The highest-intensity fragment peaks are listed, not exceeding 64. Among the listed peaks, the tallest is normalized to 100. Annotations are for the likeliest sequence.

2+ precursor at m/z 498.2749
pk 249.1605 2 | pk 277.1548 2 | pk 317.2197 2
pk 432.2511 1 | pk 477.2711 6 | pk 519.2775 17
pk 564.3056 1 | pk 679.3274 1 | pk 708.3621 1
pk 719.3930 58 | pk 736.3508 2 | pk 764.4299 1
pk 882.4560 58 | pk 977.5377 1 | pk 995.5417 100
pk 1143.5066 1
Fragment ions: 317.2197 (y(3)+ +GIK), 519.2775 (y(5)+ +SD), 719.3930 (y(6)+ +K[Lactyl]), 882.4560 (y(7)+ +Y), 277.1548 (b(2)+ +IY), 477.2711 (b(3)+ +K[Lactyl]), 564.3056 (b(4)+ +S), 679.3274 (b(5)+ +D), 736.3508 (b(6)+ +G), 249.1605 (a(2)+), 995.5417 (precursor+)
Ranked matches: {"IYK[Lactyl]SDGIK": "fair, 75%"}

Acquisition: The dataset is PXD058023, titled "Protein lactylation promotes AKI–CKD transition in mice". Species sampled: Mus musculus. Recorded for this sample: material: kidney. The digesting enzyme was trypsin. Source instrument: timsTOF Pro. Fragments with a clear isotope pattern were recalculated as singly charged ions.